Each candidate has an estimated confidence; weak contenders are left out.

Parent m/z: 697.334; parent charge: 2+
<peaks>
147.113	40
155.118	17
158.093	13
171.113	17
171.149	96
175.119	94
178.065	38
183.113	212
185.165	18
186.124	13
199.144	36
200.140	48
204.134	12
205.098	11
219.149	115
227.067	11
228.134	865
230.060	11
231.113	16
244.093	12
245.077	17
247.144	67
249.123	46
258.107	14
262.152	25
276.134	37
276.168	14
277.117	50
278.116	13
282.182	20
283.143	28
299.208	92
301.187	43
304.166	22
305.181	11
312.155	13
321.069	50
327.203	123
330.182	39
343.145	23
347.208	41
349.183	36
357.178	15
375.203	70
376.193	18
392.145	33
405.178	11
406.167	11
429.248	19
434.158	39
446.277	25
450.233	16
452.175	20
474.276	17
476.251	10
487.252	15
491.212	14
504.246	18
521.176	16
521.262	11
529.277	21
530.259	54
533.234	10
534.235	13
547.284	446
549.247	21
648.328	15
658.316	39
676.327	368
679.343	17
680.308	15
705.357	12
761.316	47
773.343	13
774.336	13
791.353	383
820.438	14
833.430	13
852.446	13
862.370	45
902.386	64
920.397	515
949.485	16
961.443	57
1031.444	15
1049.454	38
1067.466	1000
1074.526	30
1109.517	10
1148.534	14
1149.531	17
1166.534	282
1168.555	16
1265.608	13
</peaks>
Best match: GAVVFEDEPTSSR (prob. 99%)
Mods: none
Calculated monoisotopic mass: 1392.6521 Da
Intensity explained: 78%
Observed mass: 1392.653 Da
Order not fixed by the main ion series: G1-A2
Assignments: 1067.466 y(9)+, 228.134 b(3)+, 920.397 y(8)+, 547.284 y(5)+, 791.353 y(7)+, 676.327 y(6)+, 1166.534 y(10)+, 327.203 b(4)+, 219.149 internal VF-CO, 171.149 internal VV-CO, 175.119 y(1)+, 299.208 a(4)+, 247.144 internal VF, 902.386 y(8)-H2O+, 530.259 y(5)-NH3+, 277.117 internal FE, 200.140 a(3)+, 249.123 internal FE-CO, 658.316 y(6)-H2O+, 1049.454 y(9)-H2O+, 199.144 internal VV, 349.183 y(3)+, 392.145 internal FED, 446.277 a(5)+, 262.152 y(2)+, 529.277 y(5)-H2O+, 171.113 internal AV, 1149.531 y(10)-H2O+ isotope, 474.276 b(5)+, 245.077 internal ED, 450.233 y(4)+, 491.212 internal VFED, 1148.534 y(10)-H2O+, 1265.608 y(11)+, 534.235 y(9)++, 773.343 y(7)-H2O+, 158.093 y(1)-NH3+, 227.067 internal ED-H2O

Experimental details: organism=Bombyx mori. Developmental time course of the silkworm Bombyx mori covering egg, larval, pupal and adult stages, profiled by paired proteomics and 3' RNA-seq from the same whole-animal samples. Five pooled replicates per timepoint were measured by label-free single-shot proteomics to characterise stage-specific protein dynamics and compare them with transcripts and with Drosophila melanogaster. Enzyme used for proteolysis: trypsin. Fragment spectra were generated by HCD and measured on Orbitrap Exploris 480.